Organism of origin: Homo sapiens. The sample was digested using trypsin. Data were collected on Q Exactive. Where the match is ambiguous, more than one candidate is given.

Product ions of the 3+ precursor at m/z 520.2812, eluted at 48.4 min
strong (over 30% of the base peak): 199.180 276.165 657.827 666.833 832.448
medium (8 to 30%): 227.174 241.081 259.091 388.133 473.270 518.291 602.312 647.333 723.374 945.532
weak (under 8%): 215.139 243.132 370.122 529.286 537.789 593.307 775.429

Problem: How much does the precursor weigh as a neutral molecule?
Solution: 1557.822 Da [(m/z − 1.00728) × 3].

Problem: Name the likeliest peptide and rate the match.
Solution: {"LIQ[Deamidated]EELGKQ[Deamidated]LETR": 0.99}

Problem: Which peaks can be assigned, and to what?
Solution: a2 at 199.18, y11(2+) at 666.83, y7 at 832.45, y11-H2O(2+) at 657.83, y2 at 276.17, y12(2+) at 723.37, y5 at 647.33, b2 at 227.17, internal Q[Deamidated]EE at 388.13, y8 at 945.53, y10(2+) at 602.31, internal Q[Deamidated]E-H2O at 241.08, y4 at 518.29, internal Q[Deamidated]E at 259.09, y8(2+) at 473.27, y9(2+) at 537.79, y6 at 775.43, internal Q[Deamidated]EE-H2O at 370.12, internal IQ[Deamidated] at 243.13, internal IQ[Deamidated]-CO at 215.14, y10-H2O(2+) at 593.31

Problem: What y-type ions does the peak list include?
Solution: y2, y4, y5, y6, y7, y8, y9, y10, y11 and y12.

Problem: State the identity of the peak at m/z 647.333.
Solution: You are looking at y5 at m/z 647.333, which corresponds to the last 5 residues (QLETR), charge 1+.

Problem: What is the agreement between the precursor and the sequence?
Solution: Compared with the calculated m/z (520.2823), the error amounts to -2.1 ppm.

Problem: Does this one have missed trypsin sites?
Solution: Cleavage was missed after K8, for a total of 1.